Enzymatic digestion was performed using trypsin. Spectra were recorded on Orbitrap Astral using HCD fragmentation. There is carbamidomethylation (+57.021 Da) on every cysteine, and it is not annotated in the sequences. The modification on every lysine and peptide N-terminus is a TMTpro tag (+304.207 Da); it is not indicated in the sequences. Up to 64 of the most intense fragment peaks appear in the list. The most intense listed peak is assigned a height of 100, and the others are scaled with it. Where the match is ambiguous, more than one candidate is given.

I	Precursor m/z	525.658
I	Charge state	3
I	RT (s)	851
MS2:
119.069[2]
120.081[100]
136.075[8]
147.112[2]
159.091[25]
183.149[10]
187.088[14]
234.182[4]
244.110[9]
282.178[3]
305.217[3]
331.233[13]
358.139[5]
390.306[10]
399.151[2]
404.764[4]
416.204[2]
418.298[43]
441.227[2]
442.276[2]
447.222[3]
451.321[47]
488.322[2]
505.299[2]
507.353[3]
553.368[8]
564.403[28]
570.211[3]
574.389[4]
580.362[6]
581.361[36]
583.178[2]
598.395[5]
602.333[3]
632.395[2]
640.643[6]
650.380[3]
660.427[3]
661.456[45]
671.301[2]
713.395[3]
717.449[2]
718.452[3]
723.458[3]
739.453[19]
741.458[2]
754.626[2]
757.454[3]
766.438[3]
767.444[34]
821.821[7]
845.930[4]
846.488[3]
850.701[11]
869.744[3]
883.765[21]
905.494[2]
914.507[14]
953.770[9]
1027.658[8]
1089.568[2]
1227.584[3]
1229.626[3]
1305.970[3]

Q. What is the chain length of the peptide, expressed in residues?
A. 7 residues in total.

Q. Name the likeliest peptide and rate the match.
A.
1. LYWFPLK, almost certain, 99%

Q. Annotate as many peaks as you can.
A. 120.081 immonium F; 451.321 y1; 661.456 y3; 418.298 b1; 581.361 b2; 767.444 b3; 564.403 y2; 159.091 immonium W; 739.453 a3; 914.507 b4; 331.233 y3++; 390.306 a1; 553.368 a2; 136.075 immonium Y; 404.764 y4++

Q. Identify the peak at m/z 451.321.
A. m/z 451.321 is labelled y1, which refers to the last residue (K), charge 1+.

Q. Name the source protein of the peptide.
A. Ceramide synthase 1 (CERS1, P27544), residues 256 to 262.

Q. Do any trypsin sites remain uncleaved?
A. No site was missed.

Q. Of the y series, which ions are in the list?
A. y1, y2, y3 and y4.